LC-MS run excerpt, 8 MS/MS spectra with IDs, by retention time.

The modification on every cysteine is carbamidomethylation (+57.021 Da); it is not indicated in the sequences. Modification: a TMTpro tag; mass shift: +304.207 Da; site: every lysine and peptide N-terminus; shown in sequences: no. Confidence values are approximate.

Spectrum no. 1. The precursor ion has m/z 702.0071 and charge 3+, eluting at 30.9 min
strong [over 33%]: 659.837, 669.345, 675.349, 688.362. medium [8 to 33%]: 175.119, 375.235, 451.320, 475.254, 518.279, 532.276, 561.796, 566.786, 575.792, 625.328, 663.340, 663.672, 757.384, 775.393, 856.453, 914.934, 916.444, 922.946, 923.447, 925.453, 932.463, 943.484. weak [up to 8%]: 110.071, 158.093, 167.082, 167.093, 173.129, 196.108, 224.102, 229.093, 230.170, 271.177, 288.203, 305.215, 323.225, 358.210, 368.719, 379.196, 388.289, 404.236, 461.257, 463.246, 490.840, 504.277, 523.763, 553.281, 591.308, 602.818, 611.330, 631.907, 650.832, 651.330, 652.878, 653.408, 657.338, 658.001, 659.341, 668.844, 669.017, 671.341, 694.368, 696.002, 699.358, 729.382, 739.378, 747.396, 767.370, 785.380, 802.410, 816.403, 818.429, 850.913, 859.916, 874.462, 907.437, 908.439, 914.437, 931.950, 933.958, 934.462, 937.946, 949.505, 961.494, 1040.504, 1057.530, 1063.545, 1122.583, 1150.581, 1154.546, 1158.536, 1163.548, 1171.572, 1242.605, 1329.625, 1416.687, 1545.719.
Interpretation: RESSANNSVS(+79.97)PSESLR
Conf.: 99%
Cleavage: one end was not made by the enzyme
Order taken from the database: R1-N6
Assigned peaks:
y_1-NH3	158.093
y_1	175.119
int. NN	229.093
y_2-NH3	271.177
y_2	288.203
whole tag	305.215
y_3-NH3	358.210
y_3	375.235
y_7-H3PO4^2	379.196
b_6^2	475.254
y_4	504.277
b_7-NH3^2	523.763
b_7^2	532.276
b_8-H2O^2	566.786
b_8^2	575.792
y_5	591.308
b_9^2	625.328
b_10-H3PO4^2	659.837
p-H3PO4^3	669.345
y_6-NH3	671.341
y_6	688.362
p-H2O^3	696.002
b_4-NH3	747.396
y_7-H3PO4	757.384
b_13-H3PO4^2	816.403
b_5-NH3	818.429
y_8-H3PO4	856.453
b_14-H3PO4^2	859.916
y_9-H3PO4	943.484
b_6	949.505
y_10-H3PO4	1057.530
b_7	1063.545
a_8	1122.583
b_8	1150.581
y_11-H3PO4	1171.572
y_12-H3PO4	1242.605
y_15-H3PO4	1545.719

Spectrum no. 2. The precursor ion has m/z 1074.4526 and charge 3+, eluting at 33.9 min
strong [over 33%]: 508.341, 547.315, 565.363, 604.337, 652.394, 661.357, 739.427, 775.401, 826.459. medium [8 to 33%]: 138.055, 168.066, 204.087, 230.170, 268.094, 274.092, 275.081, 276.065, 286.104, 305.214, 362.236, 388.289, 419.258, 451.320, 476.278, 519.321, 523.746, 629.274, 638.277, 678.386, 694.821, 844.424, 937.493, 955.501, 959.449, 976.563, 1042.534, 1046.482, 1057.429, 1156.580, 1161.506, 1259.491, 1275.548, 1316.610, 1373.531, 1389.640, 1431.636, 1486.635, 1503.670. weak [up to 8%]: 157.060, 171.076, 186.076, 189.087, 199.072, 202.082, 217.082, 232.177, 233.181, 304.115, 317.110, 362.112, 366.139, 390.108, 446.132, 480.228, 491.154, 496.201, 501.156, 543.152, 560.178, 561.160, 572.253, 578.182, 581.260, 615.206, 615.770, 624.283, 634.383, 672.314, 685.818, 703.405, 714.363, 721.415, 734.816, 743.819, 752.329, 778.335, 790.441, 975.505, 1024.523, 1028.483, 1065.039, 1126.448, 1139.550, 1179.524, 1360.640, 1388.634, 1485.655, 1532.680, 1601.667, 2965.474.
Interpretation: GGGAGGNS(+79.97)DSDNLDSTDCNSESSSGGK as its M+1 isotope
Conf.: 99%
Order taken from the database: S8-D9, S10-D11, L13-S15
Assigned peaks:
int. ST-H2O	171.076
int. ST	189.087
int. TD-H2O	199.072
int. NS	202.082
int. TD	217.082
int. CN	275.081
int. DC	276.065
int. DST-H2O	286.104
int. DST	304.115
whole tag	305.214
int. SDN	317.110
int. CNS	362.112
b_1	362.236
int. DCN	390.108
b_2	419.258
y_1	451.320
b_3	476.278
int. TDCN	491.154
y_2	508.341
a_4	519.321
b_4	547.315
y_3	565.363
b_5	604.337
y_4-H2O	634.383
y_4	652.394
b_6	661.357
y_5-H2O	721.415
y_5	739.427
b_7	775.401
y_6	826.459
b_8-H3PO4	844.424
y_7-H2O	937.493
y_7	955.501
b_9-H3PO4	959.449
y_8-H2O	1024.523
y_8	1042.534
b_10-H3PO4	1046.482
b_9	1057.429
b_10-H2O	1126.448
y_9-NH3	1139.550
y_9	1156.580
b_11-H3PO4	1161.506
b_11	1259.491
b_12-H3PO4	1275.548
y_10	1316.610
b_12	1373.531
b_13-H3PO4	1388.634
b_13-H3PO4 isotope	1389.640
y_11	1431.636
b_14-H3PO4	1503.670
y_12	1532.680

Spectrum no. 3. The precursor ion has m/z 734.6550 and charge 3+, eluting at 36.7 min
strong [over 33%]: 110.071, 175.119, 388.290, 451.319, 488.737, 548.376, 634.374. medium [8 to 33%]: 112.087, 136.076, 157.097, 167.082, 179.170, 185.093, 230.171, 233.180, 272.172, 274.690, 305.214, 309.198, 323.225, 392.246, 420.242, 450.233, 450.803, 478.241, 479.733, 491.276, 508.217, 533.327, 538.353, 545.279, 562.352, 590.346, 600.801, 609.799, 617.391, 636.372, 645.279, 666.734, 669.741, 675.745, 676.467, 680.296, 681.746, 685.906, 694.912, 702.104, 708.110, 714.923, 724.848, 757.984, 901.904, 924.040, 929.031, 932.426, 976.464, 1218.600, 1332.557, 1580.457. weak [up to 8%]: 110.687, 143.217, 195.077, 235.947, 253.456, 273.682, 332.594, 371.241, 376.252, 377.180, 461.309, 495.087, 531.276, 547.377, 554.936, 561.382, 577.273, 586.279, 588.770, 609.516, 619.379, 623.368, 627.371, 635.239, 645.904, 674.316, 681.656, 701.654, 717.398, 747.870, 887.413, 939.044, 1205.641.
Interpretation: DLTHS(+79.97)DSESSLHMSDR as its M+1 isotope
Conf.: 95%
Order taken from the database: H4-E8, S9-L11, S14-D15
Assigned peaks:
imm(H)	110.071
imm(R-NH3)	112.087
y_1	175.119
whole tag	305.214
y_3	377.180
a_1	392.246
b_1	420.242
b_6-H3PO4^2	478.241
y_4	508.217
b_2	533.327
b_8-H3PO4^2	586.279
b_3	634.374
y_5	645.279
y_8	932.426
y_12-H3PO4	1332.557

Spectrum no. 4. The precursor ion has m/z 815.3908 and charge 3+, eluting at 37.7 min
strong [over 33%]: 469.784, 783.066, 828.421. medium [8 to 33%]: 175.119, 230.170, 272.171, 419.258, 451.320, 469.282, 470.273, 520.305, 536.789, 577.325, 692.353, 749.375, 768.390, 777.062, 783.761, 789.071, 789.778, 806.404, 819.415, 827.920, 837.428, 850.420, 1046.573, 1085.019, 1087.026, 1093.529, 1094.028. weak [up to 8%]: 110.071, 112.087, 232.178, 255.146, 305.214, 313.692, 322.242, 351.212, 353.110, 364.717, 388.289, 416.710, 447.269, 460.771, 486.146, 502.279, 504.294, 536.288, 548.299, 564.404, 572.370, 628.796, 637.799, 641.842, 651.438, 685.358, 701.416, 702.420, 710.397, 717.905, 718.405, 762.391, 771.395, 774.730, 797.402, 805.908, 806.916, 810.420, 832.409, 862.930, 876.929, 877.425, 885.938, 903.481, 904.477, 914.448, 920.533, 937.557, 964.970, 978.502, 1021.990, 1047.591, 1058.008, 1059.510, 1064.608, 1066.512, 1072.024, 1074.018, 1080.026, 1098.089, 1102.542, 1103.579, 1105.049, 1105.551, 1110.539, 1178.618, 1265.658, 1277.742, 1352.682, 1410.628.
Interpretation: NTGN(+0.98)GTQSSMGS(+79.97)PLTRPTPR
Conf.: 85%
Order taken from the database: Q7-S12, P13-T15, P17-T18
Assigned peaks:
imm(R-NH3)	112.087
y_1	175.119
y_2-NH3	255.146
y_2	272.171
whole tag	305.214
y_5^2	313.692
b_1	419.258
y_8-NH3^2	460.771
y_8^2	469.282
y_4	470.273
b_2	520.305
b_3	577.325
b_4	692.353
y_6-NH3	710.397
b_5	749.375
y_16-H3PO4^2	827.920
b_6-H2O	832.409
b_6	850.420
y_8-NH3	920.533
y_8	937.557

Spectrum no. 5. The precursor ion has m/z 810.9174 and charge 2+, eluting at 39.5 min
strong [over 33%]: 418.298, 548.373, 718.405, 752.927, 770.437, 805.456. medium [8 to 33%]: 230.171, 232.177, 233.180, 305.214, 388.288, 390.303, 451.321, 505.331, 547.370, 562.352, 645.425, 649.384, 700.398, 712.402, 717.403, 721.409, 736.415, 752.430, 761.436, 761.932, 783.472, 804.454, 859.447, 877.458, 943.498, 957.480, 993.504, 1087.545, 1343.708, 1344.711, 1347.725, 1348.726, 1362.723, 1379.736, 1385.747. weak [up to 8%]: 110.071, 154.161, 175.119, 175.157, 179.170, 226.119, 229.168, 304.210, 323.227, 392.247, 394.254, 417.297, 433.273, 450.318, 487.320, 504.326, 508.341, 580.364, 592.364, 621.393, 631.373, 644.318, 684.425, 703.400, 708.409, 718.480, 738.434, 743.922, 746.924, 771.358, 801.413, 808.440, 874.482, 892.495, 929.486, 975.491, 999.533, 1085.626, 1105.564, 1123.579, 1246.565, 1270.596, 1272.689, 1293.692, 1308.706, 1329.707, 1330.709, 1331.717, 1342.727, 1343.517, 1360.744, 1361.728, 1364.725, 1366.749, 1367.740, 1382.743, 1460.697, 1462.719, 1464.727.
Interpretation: LSGSS(+79.97)PCPK
Conf.: 98%
Cleavage: one end was not made by the enzyme
Order taken from the database: none
Assigned peaks:
whole tag	305.214
a_1	390.303
b_1	418.298
y_1	451.321
b_2-H2O	487.320
b_2	505.331
y_2	548.373
b_3	562.352
a_4	621.393
b_4-H2O	631.373
b_4	649.384
y_3	708.409
b_5-H3PO4	718.405
p-H3PO4^2	761.932
y_4	805.456
y_5-H3PO4	874.482
b_7-H3PO4	975.491
y_8-H3PO4	1105.564

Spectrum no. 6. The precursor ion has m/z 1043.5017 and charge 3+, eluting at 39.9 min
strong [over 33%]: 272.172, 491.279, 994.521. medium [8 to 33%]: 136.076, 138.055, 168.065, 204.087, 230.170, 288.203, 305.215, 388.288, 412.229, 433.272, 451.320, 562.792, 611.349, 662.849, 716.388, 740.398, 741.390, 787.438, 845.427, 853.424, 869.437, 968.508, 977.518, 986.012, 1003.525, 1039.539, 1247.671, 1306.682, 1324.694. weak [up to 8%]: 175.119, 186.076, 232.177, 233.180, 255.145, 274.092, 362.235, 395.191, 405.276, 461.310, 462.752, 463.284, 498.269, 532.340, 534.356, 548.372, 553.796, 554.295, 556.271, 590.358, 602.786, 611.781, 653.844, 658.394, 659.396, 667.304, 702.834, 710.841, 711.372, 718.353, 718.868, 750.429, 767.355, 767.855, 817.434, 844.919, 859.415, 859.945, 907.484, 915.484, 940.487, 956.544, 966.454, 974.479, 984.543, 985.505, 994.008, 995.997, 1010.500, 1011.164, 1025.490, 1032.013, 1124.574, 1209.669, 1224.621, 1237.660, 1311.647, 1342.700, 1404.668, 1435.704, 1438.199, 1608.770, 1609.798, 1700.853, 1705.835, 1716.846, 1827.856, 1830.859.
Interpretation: REQS(+79.97)HAEISPPAESGQAVEECK as its M+1 isotope
Conf.: 99%
Order taken from the database: Q3-E7, I8-S9, P11-E13, G15-Q16
Assigned peaks:
whole tag	305.215
int. PPAE	395.191
y_1	451.320
b_1	461.310
b_5-H3PO4^2	462.752
b_6-H3PO4^2	498.269
b_7-H3PO4^2	562.792
b_2	590.358
y_2	611.349
b_7^2	611.781
b_9-H3PO4^2	662.849
b_9-H2O^2	702.834
b_10-H3PO4^2	711.372
y_3	740.398
b_4-H3PO4	787.438
y_13-NH3^2	844.919
y_13-NH3^2 isotope	845.427
y_13^2	853.424
b_13-H3PO4^2	859.945
y_4	869.437
y_5	968.508
b_16-H3PO4^2	995.997
p-H3PO4^3	1010.500
y_6	1039.539
b_7-H3PO4	1124.574
y_8	1224.621
b_8-H3PO4	1237.660
y_9	1311.647
b_9-H3PO4	1324.694
b_9-H2O	1404.668
y_12	1608.770
y_13	1705.835

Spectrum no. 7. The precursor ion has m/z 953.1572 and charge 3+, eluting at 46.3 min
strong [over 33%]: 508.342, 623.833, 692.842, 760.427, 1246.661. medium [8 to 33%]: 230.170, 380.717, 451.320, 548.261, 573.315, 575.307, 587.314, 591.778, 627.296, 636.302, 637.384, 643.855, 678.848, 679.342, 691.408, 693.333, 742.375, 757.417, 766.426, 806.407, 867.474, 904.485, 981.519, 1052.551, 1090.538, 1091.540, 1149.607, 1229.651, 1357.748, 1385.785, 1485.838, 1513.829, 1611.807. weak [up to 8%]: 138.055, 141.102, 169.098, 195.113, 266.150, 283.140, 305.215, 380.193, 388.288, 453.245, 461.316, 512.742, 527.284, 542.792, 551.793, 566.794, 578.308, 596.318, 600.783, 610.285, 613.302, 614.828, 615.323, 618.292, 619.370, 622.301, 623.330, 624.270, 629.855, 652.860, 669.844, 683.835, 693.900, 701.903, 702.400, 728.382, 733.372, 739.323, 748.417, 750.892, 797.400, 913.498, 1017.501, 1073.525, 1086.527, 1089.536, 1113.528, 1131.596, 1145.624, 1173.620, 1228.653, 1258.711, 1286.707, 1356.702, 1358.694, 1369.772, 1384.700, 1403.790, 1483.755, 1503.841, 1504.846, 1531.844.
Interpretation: RTES(+79.97)PSASALVQPPANTEEGK
Conf.: 98%
Cleavage: one end was not made by the enzyme
Order taken from the database: T2-E3, S4-A7
Assigned peaks:
int. PA-CO	141.102
int. PA	169.098
int. PP	195.113
int. PPA	266.150
int. PAN	283.140
whole tag	305.215
int. PPAN	380.193
b_4-H3PO4^2	380.717
y_1	451.320
b_1	461.316
y_2	508.342
b_6-H2O^2	512.742
int. PSASAL	527.284
b_7-H2O^2	548.261
b_8-H3PO4^2	551.793
y_8-NH3^2	566.794
y_8^2	575.307
b_9-H3PO4^2	587.314
b_8-H2O^2	591.778
b_8^2	600.783
int. PPANTE	610.285
y_9-H2O^2	614.828
y_9-NH3^2	615.323
y_3-H2O	619.370
y_9^2	623.833
b_9-H2O^2	627.296
b_9^2	636.302
y_3	637.384
b_10-H3PO4^2	643.855
b_10-H2O^2	683.835
b_3	691.408
b_10^2	692.842
b_11-H2O^2	733.372
b_11^2	742.375
y_4-H2O	748.417
b_12-H3PO4^2	757.417
b_4-H3PO4	760.427
y_4	766.426
b_12-H2O^2	797.400
b_12^2	806.407
y_5	867.474
y_6	981.519
y_7	1052.551
b_7	1113.528
y_8-H2O	1131.596
y_8	1149.607
b_9-H3PO4	1173.620
y_9-H2O	1228.653
y_9-H2O isotope	1229.651
y_9	1246.661
b_10-H3PO4	1286.707
y_10-H2O	1356.702
b_11	1483.755
b_12-H3PO4	1513.829
b_12	1611.807

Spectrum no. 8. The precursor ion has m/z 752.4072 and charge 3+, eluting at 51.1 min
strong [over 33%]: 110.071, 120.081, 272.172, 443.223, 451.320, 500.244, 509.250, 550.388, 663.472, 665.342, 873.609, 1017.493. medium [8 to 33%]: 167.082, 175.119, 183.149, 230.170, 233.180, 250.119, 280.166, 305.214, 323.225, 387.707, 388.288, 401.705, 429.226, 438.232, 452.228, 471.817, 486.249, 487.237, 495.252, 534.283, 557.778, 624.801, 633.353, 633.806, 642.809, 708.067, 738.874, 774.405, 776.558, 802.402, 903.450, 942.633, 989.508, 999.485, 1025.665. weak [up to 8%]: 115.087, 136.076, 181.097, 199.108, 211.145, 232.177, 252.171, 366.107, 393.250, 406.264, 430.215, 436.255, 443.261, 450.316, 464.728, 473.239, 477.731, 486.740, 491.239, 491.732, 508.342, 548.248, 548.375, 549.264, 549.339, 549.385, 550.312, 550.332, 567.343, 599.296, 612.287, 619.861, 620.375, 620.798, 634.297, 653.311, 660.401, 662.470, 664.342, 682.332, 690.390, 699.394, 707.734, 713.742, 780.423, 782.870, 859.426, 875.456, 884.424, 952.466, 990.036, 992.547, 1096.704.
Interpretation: TGSDHTNPTS(+79.97)PLLVK
Conf.: 95%
Order taken from the database: G2-S3, T9-S10
Assigned peaks:
imm(H)	110.071
int. PT-H2O	181.097
int. PL-CO	183.149
int. PT	199.108
int. PL	211.145
whole tag	305.214
int. PTS(+79.97)	366.107
b_5^2	401.705
b_1	406.264
b_6-H2O^2	443.223
y_1	451.320
b_6^2	452.228
y_6-H3PO4^2	471.817
b_7-H2O^2	500.244
b_7^2	509.250
b_8-NH3^2	549.264
b_3	550.312
y_2	550.388
b_8^2	557.778
b_9-H2O^2	599.296
y_8^2	619.861
b_10-H3PO4^2	642.809
y_3	663.472
b_4	665.342
a_5	774.405
y_4	776.558
b_5	802.402
y_5	873.609
a_6	875.456
b_6	903.450
y_6-H3PO4	942.633
b_7-H2O	999.485
b_7	1017.493

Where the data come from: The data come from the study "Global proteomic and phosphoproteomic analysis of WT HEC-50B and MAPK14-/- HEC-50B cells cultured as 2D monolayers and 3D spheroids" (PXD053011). This sample is of Homo sapiens origin. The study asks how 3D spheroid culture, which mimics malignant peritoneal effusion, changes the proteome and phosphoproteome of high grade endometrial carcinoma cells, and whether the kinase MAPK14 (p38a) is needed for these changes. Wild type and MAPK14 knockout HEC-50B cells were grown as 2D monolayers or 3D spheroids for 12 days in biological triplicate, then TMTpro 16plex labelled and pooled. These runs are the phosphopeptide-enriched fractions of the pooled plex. CSK lysis, reduction/alkylation, LysC/trypsin digestion, TMTpro 16plex labelling, pooling, high pH reversed-phase fractionation, Fe-NTA phosphopeptide enrichment; nanoLC on Aurora C18, 100 min gradient, Orbitrap Exploris 480 turboTMTpro, HCD. Digestion protease: trypsin. Instrument: Orbitrap Exploris 480; fragmentation: HCD.